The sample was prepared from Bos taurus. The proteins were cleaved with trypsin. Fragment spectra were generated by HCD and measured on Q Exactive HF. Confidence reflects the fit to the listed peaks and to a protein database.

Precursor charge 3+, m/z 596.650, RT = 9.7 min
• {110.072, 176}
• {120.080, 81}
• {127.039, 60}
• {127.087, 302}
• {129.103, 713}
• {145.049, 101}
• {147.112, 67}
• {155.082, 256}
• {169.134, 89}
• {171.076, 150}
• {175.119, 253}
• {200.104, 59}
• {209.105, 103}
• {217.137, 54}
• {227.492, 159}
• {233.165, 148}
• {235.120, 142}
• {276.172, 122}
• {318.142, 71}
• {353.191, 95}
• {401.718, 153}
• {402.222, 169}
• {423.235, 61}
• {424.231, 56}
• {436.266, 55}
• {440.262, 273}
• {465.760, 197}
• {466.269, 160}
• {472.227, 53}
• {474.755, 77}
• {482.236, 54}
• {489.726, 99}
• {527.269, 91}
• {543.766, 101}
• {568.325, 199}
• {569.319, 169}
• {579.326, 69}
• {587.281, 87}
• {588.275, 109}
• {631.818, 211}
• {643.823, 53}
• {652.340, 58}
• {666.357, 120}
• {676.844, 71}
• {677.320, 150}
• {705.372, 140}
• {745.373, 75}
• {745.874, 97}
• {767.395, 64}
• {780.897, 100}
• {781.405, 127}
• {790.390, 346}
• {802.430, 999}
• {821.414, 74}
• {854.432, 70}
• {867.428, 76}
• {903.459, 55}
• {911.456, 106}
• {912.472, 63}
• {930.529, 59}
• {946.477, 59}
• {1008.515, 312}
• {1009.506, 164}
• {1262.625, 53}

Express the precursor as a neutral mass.
Neutral mass = 3 × (m/z − 1.00728) = 1786.928 Da.

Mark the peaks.
175.119 y1 +R
579.326 y5
666.357 y6 +S
767.395 y7 +T
854.432 y8 +S
911.456 y9 +G
1008.515 y10 +P
676.844 y13^2 +SEK
745.373 y14^2 +H
780.897 y15^2 +A
436.266 b4
652.340 b6 +SE
821.414 y16-H2O^2
482.236 int. HSEK
110.072 immonium H
120.080 immonium F
745.874 y14^2 isotope
781.405 y15^2 isotope

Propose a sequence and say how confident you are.
1) KVAHSEKPGSTSAVSFR | 0.99

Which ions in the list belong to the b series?
b4 and b6.